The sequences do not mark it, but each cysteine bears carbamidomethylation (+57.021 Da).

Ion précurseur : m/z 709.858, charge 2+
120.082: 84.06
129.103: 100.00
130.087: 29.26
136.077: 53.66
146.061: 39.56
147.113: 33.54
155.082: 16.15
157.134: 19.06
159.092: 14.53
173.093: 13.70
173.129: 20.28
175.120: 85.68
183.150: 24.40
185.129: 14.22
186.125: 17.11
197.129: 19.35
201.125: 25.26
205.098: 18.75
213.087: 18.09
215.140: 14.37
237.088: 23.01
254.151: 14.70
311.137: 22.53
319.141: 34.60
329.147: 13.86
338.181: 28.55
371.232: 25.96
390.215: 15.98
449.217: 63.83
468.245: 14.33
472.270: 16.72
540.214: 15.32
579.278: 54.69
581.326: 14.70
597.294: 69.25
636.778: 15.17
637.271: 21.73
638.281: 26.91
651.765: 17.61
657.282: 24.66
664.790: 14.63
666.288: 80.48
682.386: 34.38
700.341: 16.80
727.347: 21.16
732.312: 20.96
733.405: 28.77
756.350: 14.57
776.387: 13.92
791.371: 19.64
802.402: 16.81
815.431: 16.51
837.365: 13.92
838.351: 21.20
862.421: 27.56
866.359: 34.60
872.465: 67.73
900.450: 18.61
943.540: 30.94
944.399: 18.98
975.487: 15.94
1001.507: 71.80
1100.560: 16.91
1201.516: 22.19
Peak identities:
175.120 y1
120.082 immonium F
1001.507 y9
872.465 y8
319.141 b3
205.098 b2
815.431 y7
Best hit: FGNVEGGDNLLQR
Probability correct: 0.99
Modifications: none; Molecular formula: C60H95N19O21; Share of listed intensity explained: 20%; Cleavages seen: 6 of 12; Observed mass: 1417.701 Da; Stretches of unproven order: F1-G2, G7-Q12

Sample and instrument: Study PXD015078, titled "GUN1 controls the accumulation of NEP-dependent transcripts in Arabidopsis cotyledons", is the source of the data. Material from Arabidopsis thaliana was analysed. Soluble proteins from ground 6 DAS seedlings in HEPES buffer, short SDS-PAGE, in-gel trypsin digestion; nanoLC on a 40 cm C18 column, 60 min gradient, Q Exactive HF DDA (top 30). Sample conditions: strain: Col-0; genotype: wild type; material: seedlings (cotyledons); treatment: lincomycin; time: 6 days after sowing; extract: soluble protein fraction. Proteins were proteolysed with trypsin.